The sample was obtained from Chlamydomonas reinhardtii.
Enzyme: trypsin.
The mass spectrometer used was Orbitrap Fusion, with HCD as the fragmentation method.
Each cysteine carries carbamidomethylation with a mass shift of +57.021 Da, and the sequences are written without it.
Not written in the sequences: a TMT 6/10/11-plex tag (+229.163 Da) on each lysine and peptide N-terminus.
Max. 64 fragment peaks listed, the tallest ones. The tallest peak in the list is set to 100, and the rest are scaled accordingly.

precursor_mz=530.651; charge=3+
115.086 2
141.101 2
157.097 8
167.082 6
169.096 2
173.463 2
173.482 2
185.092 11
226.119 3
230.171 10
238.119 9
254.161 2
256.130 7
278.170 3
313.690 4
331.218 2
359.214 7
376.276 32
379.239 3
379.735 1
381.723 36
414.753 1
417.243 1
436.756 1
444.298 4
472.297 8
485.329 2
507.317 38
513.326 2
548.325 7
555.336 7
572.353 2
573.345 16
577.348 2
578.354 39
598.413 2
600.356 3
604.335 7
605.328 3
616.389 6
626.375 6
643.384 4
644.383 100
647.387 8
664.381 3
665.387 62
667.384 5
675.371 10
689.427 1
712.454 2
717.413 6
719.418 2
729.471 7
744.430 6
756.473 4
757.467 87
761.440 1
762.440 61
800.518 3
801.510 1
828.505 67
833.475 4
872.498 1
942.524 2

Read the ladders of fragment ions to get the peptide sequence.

The precursor ion (m/z 530.651, charge 3+) has a neutral mass of 1588.931 Da.

From a start of water plus a proton (19.018), the y ions read from the C-terminal end:
y1 376.276: +357.258 = K(+229.16)
y2 507.317: +131.041 = M
y3 578.354: +71.037 = A
y4 665.387: +87.033 = S
y5 762.440: +97.053 = P
y6 833.475: +71.035 = A
Last y -> MH+ (whole peptide): 756.46 = a gap (residues unknown)

The b series goes from the N-terminus, and its starting value is a proton (1.007):
b1 359.214: +358.207 = E with the terminal +229.16
b2 472.297: +113.083 = L/I
b3 573.345: +101.048 = T
b4 644.383: +71.038 = A
b5 757.467: +113.084 = L/I
b6 828.505: +71.038 = A

Answer: the peptide is EITALAPSAMK, with calculated mass 1588.926 Da. The masses do not tell L from I, so that choice is not read from the ladders.

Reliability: secure, 99%
What each peak is:
376.276 y1+ +K
507.317 y2+ +M
254.161 y2++
578.354 y3+ +A
665.387 y4+ +S
762.440 y5+ +P
381.723 y5++
833.475 y6+ +A
417.243 y6++
359.214 b1+ +E
472.297 b2+ +I
573.345 b3+ +T
644.383 b4+ +A
757.467 b5+ +L
828.505 b6+ +A
744.430 y5-H2O+
555.336 b3-H2O+
626.375 b4-H2O+
331.218 a1+
444.298 a2+
616.389 a4+
729.471 a5+
141.101 int. AP-CO
157.097 int. PS-CO
167.082 int. PS-H2O
169.096 int. AP
185.092 int. PS
238.119 int. APS-H2O
256.130 int. APS
230.171 intact tag